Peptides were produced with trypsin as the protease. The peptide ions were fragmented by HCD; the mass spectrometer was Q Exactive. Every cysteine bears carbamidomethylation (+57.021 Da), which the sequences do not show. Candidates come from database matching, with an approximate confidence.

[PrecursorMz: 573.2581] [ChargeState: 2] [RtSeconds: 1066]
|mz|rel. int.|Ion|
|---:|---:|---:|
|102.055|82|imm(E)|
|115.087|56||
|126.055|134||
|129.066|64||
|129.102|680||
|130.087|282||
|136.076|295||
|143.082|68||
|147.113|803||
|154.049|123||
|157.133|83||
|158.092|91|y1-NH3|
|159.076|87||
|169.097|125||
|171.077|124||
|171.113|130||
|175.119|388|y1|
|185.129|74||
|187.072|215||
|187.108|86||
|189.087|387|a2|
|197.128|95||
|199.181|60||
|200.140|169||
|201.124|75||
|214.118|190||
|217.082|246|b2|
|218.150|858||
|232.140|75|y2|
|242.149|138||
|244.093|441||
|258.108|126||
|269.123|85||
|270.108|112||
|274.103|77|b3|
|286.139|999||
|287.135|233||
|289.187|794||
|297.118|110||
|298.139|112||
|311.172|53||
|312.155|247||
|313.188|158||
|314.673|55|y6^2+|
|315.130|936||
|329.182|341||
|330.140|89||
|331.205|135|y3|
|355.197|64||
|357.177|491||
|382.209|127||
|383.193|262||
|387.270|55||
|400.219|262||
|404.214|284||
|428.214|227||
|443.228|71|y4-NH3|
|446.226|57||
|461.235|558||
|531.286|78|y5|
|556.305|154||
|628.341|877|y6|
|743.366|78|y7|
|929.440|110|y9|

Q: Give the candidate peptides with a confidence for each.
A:
- SEGEDPAEVGR: confident

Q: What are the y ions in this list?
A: y1, y2, y3, y5, y6, y7 and y9.

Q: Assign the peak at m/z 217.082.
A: The identity of the m/z 217.082 peak is b2: the first 2 residues (SE), charge 1+.

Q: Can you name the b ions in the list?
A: b2 and b3.